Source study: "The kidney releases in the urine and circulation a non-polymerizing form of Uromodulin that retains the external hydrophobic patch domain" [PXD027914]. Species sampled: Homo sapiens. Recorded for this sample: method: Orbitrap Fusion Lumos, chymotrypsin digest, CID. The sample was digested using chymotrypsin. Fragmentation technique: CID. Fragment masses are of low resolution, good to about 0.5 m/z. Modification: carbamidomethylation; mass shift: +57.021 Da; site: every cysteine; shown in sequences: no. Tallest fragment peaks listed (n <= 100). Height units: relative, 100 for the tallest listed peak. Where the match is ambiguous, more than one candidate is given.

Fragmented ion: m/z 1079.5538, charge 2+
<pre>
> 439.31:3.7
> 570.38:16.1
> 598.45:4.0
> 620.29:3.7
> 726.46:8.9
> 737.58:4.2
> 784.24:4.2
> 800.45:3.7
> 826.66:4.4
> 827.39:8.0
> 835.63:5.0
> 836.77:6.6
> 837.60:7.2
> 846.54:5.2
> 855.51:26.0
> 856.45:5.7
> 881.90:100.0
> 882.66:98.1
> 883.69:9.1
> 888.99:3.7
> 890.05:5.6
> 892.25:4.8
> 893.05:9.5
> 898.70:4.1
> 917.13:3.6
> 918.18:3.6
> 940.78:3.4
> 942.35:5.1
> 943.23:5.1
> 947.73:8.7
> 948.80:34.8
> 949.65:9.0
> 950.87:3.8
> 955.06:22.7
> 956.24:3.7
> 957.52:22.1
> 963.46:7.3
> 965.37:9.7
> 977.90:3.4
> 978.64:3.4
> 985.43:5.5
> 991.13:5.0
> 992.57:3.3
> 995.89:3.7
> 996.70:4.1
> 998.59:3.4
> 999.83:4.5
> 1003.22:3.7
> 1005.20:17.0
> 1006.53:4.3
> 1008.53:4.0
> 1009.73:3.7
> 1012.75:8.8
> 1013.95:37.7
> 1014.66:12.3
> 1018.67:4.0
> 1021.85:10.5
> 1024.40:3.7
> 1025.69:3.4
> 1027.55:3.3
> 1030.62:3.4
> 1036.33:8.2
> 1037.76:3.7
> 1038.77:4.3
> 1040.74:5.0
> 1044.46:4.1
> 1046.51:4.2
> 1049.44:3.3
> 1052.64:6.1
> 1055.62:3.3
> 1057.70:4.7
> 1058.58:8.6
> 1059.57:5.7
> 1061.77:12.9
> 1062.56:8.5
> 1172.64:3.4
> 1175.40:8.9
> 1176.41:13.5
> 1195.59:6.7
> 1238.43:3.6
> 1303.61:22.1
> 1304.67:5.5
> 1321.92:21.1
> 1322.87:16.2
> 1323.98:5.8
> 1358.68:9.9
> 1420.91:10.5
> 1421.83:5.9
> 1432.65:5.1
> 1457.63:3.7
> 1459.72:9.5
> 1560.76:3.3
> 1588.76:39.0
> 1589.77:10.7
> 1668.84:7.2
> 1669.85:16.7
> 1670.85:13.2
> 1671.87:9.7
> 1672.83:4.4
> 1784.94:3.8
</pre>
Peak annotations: y5 at 570.38, b6 at 598.45, b7 at 726.46, y7 at 800.45, a8 at 827.39, b8-H2O at 837.60, b8 at 855.51, b8 M+1 at 856.45, b16++ at 893.05, b17++ at 957.52, y8 at 963.46, y17++ at 1008.53, b18++ at 1013.95, b11 at 1195.59, y11 at 1303.61, y11 M+1 at 1304.67, b12 at 1358.68, y12 at 1432.65, b13 at 1459.72, b14 at 1588.76, b14 M+1 at 1589.77, b15-NH3 at 1668.84, b16 at 1784.94
Leading candidate: AARVSIQEPQDYTEPVELL
Certainty: secure, 99%
Elemental formula: C95H152N24O33
Intensity explained: 28%
Backbone bonds with an ion: 11 of 18
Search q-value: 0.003
Organism: Homo sapiens
Order not fixed by the main ion series: R3-I6, P9-D11, P15-V16